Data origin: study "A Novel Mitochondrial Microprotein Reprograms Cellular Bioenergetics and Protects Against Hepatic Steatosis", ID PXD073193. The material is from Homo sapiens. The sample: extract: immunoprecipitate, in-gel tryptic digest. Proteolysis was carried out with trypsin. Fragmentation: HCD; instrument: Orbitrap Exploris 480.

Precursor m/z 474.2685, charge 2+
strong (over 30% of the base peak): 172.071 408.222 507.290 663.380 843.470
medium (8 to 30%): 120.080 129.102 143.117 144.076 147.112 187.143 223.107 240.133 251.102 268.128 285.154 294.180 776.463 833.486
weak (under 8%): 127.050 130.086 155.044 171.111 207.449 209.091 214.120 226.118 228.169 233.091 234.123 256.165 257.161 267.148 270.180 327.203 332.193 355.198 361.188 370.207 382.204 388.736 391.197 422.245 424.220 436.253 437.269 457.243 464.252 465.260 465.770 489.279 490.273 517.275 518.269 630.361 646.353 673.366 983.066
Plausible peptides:
1) NGIK(fo)VNFK, 90%
Mods: formylation on K4
Molecular formula: C43H70N12O12
Precursor error: -1.2 ppm
Backbone bonds with an ion: 7 of 7
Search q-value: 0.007
Taxon: Aequorea victoria
Peak labels: 120.080 is F immonium; 129.102 is y1-H2O; 130.086 is y1-NH3; 143.117 is int(GI-CO); 144.076 is a2; 147.112 is y1; 155.044 is b2-NH3; 171.111 is int(GI); 172.071 is b2; 214.120 is int(VN); 228.169 is int(K(fo)V-CO); 256.165 is int(K(fo)V); 257.161 is a3; 267.148 is b3-H2O; 268.128 is b3-NH3; 270.180 is int(IK(fo)); 285.154 is b3; 294.180 is y2; 327.203 is int(GIK(fo)); 332.193 is y5++; 361.188 is int(VNF); 370.207 is int(K(fo)VN); 388.736 is y6++; 391.197 is y3-NH3; 408.222 is y3; 424.220 is b4-NH3; 465.260 is precursor-H2O++; 489.279 is y4-H2O; 507.290 is y4; 517.275 is int(K(fo)VNF); 646.353 is y5-NH3; 663.380 is y5; 776.463 is y6; 833.486 is y7